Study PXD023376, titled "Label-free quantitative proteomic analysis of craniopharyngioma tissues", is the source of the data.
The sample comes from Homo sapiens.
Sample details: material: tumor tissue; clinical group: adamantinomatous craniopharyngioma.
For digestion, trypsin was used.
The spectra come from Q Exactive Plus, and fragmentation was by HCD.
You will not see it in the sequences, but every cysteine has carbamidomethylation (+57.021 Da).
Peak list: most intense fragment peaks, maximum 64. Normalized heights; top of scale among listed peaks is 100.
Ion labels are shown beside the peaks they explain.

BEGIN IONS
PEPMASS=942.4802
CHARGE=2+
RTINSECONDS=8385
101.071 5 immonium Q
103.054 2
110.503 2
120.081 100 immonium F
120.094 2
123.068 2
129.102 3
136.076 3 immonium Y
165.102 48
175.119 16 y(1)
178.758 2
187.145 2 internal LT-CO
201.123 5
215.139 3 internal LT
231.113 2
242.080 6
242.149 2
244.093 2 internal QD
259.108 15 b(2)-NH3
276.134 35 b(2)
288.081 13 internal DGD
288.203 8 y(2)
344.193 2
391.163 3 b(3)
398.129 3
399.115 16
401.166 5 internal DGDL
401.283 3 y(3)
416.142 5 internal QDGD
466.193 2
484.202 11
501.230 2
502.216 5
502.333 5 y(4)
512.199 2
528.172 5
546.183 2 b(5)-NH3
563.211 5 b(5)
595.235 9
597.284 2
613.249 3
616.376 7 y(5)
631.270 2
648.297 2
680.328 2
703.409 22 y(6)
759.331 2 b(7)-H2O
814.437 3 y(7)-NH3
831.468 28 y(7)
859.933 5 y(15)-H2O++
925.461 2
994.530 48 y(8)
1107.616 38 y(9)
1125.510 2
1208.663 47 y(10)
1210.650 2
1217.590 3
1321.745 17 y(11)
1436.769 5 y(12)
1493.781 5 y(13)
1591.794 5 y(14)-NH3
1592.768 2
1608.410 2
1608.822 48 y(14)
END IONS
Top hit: FQDGDLTLYQSNTILR [almost certain]
Mods: none | Elemental formula: C83H130N22O28 | Theoretical neutral mass: 1882.9425 Da | Error: +1.8 ppm | Intensity explained: 77% | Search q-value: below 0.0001 | Neutral mass: 1882.946 Da